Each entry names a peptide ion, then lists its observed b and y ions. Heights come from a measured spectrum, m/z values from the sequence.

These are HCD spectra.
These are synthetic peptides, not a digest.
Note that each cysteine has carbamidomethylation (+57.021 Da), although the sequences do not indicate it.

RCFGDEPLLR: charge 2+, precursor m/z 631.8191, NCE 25
175.119:210 <y1>
288.203:20 <y2>
317.139:10 <b2>
431.679:40 <b7^2+>
488.221:20 <b8^2+>
498.340:450 <y4>
544.763:20 <b9^2+>
627.382:899 <y5>
636.256:999 <b5>
765.298:450 <b6>
799.431:10 <y7>
946.499:40 <y8>
975.435:90 <b8>
1088.519:170 <b9>
1106.530:70 <y9>

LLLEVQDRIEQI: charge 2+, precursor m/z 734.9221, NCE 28
132.102:40 <y1>
227.175:999 <b2>
260.160:240 <y2>
340.259:240 <b3>
389.203:70 <y3>
469.302:270 <b4>
484.282:50 <b8^2+>
500.775:50 <y8^2+>
502.287:20 <y4>
540.824:30 <b9^2+>
568.370:90 <b5>
605.346:80 <b10^2+>
621.838:110 <y10^2+>
658.388:90 <y5>
669.375:140 <b11^2+>
678.380:20 <y11^2+>
696.429:30 <b6>
773.415:210 <y6>
811.456:10 <b7>
901.474:529 <y7>
967.557:110 <b8>
1000.542:519 <y8>
1080.641:190 <b9>
1129.585:490 <y9>
1209.684:380 <b10>
1242.669:500 <y10>
1337.742:50 <b11>
1355.753:40 <y11>

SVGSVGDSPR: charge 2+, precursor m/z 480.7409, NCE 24
187.108:320 <b2>
244.129:60 <b3>
272.172:10 <y2>
315.664:30 <y6^2+>
331.161:60 <b4>
359.204:50 <y3>
387.691:30 <y8^2+>
430.230:30 <b5>
437.225:20 <y9^2+>
474.231:40 <y4>
531.252:400 <y5>
630.321:150 <y6>
717.353:80 <y7>
774.374:999 <y8>

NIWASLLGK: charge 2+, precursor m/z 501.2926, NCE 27
204.134:40 <y2>
228.134:240 <b2>
317.218:50 <y3>
387.729:30 <y7^2+>
414.214:40 <b3>
430.302:20 <y4>
444.271:20 <y8^2+>
485.251:10 <b4>
517.334:90 <y5>
588.372:250 <y6>
774.451:999 <y7>

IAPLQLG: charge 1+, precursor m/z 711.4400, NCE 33
185.128:54 <b2>
282.181:324 <b3>
317.182:405 <y3>
395.265:108 <b4>
430.266:81 <y4>
523.324:243 <b5>
527.319:999 <y5>
598.356:108 <y6>
636.408:81 <b6>

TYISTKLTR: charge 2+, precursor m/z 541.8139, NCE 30
175.119:60 <y1>
265.118:629 <b2>
276.167:40 <y2>
309.700:20 <y5^2+>
353.216:120 <y6^2+>
378.202:60 <b3>
389.251:80 <y3>
409.758:400 <y7^2+>
465.234:20 <b4>
491.290:170 <y8^2+>
517.346:110 <y4>
618.393:190 <y5>
705.425:999 <y6>
818.509:869 <y7>
981.573:30 <y8>

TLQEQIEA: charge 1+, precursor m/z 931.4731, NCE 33
215.139:624 <b2>
332.182:150 <y3>
343.198:999 <b3>
460.240:75 <y4>
472.240:887 <b4>
600.299:487 <b5>
713.383:200 <b6>

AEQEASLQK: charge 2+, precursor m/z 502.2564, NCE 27
147.113:220 <y1>
201.087:809 <b2>
275.171:170 <y2>
329.146:240 <b3>
388.255:120 <y3>
402.217:460 <y7^2+>
466.738:140 <y8^2+>
475.287:280 <y4>
529.225:80 <b5>
546.325:480 <y5>
675.367:619 <y6>
803.426:999 <y7>

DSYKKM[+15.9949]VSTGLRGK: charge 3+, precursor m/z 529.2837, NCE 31
147.113:605 <y1>
203.066:393 <b2>
204.134:222 <y2>
359.714:222 <y7^2+>
385.181:111 <b6^2+>
434.715:151 <b7^2+>
478.231:121 <b8^2+>
528.755:898 <b9^2+>
530.341:646 <y5>
546.813:313 <y10^2+>
610.861:525 <y11^2+>
631.389:999 <y6>
692.392:414 <y12^2+>
718.421:858 <y7>
817.489:161 <y8>

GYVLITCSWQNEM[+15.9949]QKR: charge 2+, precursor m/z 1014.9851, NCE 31
175.119:110 <y1>
221.092:370 <b2>
303.214:50 <y2>
320.160:999 <b3>
431.272:50 <y3>
433.245:400 <b4>
546.329:90 <b5>
578.308:50 <y4>
611.785:20 <y9^2+>
647.376:50 <b6>
691.801:60 <y10^2+>
707.350:30 <y5>
742.324:160 <y11^2+>
798.867:100 <y12^2+>
821.393:110 <y6>
855.409:110 <y13^2+>
904.943:40 <y14^2+>
949.452:110 <y7>
1135.531:120 <y8>
1222.563:170 <y9>
1382.594:190 <y10>
1483.642:400 <y11>
1596.726:160 <y12>
1709.810:50 <y13>
1808.878:10 <y14>

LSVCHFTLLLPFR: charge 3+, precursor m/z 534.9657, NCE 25
175.119:60 <y1>
201.123:130 <b2>
210.124:150 <y3^2+>
266.666:100 <y4^2+>
419.240:999 <y3>
423.202:20 <b7^2+>
479.744:140 <b8^2+>
532.324:370 <y4>
536.286:140 <b9^2+>
572.337:90 <y9^2+>
592.828:20 <b10^2+>
645.408:260 <y5>
652.353:150 <y10^2+>
701.887:430 <y11^2+>
745.403:909 <y12^2+>
758.492:120 <y6>
845.397:130 <b7>
859.540:70 <y7>
958.482:360 <b8>
1006.608:40 <y8>
1071.566:260 <b9>
1184.650:30 <b10>

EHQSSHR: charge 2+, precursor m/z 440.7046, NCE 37
175.119:869 <y1>
267.109:549 <b2>
312.178:120 <y2>
376.183:230 <y6^2+>
395.167:170 <b3>
399.210:120 <y3>
486.242:749 <y4>
614.300:999 <y5>

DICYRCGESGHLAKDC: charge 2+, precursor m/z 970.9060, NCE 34
179.048:84 <y1>
229.118:48 <b2>
294.075:289 <y2>
389.149:120 <b3>
422.170:698 <y3>
493.208:505 <y4>
599.734:24 <b10^2+>
606.292:193 <y5>
668.264:999 <b11^2+>
708.313:132 <b5>
724.806:313 <b12^2+>
743.350:96 <y6>
760.324:229 <b13^2+>
776.835:24 <y13^2+>
800.372:36 <y7>
824.372:180 <b14^2+>
856.851:60 <y14^2+>
868.344:36 <b6>
881.885:241 <b15^2+>
887.404:48 <y8>
913.393:72 <y15^2+>
925.365:48 <b7>
1054.408:217 <b8>
1073.468:24 <y10>
1141.440:96 <b9>
1198.462:614 <b10>
1233.499:24 <y11>
1335.521:277 <b11>
1389.600:24 <y12>
1448.604:169 <b12>
1519.642:120 <b13>

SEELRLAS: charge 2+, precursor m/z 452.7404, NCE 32
106.050:120 <y1>
177.087:40 <y2>
217.082:460 <b2>
308.158:60 <b5^2+>
346.124:70 <b3>
446.272:140 <y4>
559.356:380 <y5>
615.310:180 <b5>
688.399:999 <y6>
728.394:80 <b6>
799.431:150 <b7>
817.441:100 <y7>